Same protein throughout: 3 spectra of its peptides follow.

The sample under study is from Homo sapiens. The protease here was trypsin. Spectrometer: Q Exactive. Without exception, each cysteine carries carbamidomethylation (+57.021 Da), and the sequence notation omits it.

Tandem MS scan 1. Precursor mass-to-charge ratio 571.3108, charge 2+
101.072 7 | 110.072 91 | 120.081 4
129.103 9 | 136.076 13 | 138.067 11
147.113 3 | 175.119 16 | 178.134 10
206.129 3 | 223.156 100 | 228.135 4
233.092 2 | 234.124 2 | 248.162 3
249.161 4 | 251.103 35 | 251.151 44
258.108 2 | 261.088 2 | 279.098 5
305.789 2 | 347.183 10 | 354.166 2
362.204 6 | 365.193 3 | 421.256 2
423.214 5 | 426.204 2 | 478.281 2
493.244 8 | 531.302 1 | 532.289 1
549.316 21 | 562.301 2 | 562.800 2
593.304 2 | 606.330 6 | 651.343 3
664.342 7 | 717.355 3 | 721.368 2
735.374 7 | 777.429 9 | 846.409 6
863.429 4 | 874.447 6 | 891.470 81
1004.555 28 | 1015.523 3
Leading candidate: HINIDQFVR, almost certain
Assigned peaks: 101.072 = immonium Q | 110.072 = immonium H | 120.081 = immonium F | 175.119 = y1 | 223.156 = a2 | 228.135 = internal-IN | 251.151 = b2 | 347.183 = b3-H2O | 365.193 = b3 | 421.256 = y3 | 426.204 = b7-NH3++ | 478.281 = b4 | 531.302 = y4-H2O | 532.289 = y4-NH3 | 549.316 = y4 | 562.301 = parent-H2O++ | 562.800 = parent-NH3++ | 593.304 = b5 | 664.342 = y5 | 721.368 = b6 | 777.429 = y6 | 874.447 = y7-NH3 | 891.470 = y7 | 1004.555 = y8
Further peaks fit a co-eluting peptide: DYQELMNTK/2 at m/z 571.26, with 147.113 = y1 | 248.162 = y2 | 279.098 = b2 | 362.204 = y3 | 493.244 = y4 | 606.330 = y5 | 735.374 = y6 | 863.429 = y7

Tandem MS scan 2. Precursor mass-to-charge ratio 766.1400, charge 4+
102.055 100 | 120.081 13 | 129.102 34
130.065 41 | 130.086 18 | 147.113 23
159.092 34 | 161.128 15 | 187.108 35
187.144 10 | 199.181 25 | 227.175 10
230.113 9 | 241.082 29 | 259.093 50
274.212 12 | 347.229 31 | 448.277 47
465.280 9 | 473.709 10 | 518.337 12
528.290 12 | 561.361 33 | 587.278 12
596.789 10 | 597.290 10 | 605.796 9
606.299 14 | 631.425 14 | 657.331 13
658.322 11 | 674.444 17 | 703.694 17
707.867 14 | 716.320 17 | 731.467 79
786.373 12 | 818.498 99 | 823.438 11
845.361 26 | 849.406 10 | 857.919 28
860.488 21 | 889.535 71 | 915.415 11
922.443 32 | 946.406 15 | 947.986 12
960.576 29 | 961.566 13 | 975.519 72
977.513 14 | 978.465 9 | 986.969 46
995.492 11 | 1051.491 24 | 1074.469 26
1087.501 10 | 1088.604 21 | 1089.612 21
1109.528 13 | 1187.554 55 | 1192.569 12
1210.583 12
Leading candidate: VRESDEETQIKVNWEEEAASGLLTSLK, almost certain
Assigned peaks: 102.055 = immonium E | 129.102 = y1-H2O | 130.086 = y1-NH3 | 147.113 = y1 | 159.092 = immonium W | 199.181 = internal-LL-CO | 227.175 = internal-LL | 230.113 = internal-TQ | 241.082 = internal-EE-H2O | 259.093 = internal-EE | 347.229 = y3 | 448.277 = y4 | 473.709 = b8++ | 528.290 = internal-KVNW | 561.361 = y5 | 587.278 = b5 | 658.322 = b11++ | 674.444 = y6 | 707.867 = b12++ | 716.320 = b6 | 731.467 = y7 | 818.498 = y8 | 845.361 = b7 | 849.406 = b14-NH3++ | 857.919 = b14++ | 889.535 = y9 | 922.443 = b15++ | 946.406 = b8 | 960.576 = y10 | 986.969 = b16++ | 1051.491 = b17++ | 1074.469 = b9 | 1089.612 = y11 | 1187.554 = b10

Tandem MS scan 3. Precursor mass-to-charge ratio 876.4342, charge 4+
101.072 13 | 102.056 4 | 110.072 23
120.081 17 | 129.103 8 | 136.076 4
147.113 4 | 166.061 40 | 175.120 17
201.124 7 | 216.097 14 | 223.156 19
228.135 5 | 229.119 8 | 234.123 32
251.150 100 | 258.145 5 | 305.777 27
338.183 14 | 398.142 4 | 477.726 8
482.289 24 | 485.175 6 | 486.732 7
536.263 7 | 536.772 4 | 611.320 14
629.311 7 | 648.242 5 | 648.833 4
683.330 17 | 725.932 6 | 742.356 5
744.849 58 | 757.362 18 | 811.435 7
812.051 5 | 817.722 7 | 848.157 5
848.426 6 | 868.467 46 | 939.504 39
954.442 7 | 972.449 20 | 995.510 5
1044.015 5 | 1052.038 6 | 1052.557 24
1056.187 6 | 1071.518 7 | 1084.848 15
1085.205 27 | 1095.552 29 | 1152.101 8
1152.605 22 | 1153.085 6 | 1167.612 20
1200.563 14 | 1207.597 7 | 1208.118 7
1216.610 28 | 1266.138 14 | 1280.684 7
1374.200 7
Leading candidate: IHSGSFQSQVELSNDQEKAHLDIAGSLEGHLR, highly likely
Assigned peaks: 101.072 = immonium Q | 102.056 = immonium E | 110.072 = immonium H | 120.081 = immonium F | 175.120 = y1 | 201.124 = internal-LS | 216.097 = internal-QS | 223.156 = a2 | 228.135 = internal-QV | 229.119 = internal-VE | 251.150 = b2 | 258.145 = internal-EK | 338.183 = b3 | 477.726 = b9-H2O++ | 482.289 = y4 | 486.732 = b9++ | 536.263 = b10++ | 611.320 = y5 | 629.311 = b6 | 757.362 = b7 | 811.435 = y7 | 817.722 = b22+++ | 868.467 = y8 | 939.504 = y9 | 954.442 = b9-H2O | 972.449 = b9 | 1052.038 = y19++ | 1071.518 = b10 | 1084.848 = y30+++ | 1095.552 = y20++ | 1152.101 = y21++ | 1167.612 = y11 | 1200.563 = b11 | 1207.597 = y22-H2O++ | 1208.118 = y22-NH3++ | 1216.610 = y22++ | 1266.138 = y23++ | 1280.684 = y12

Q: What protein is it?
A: Apolipoprotein B-100 (APOB, P04114).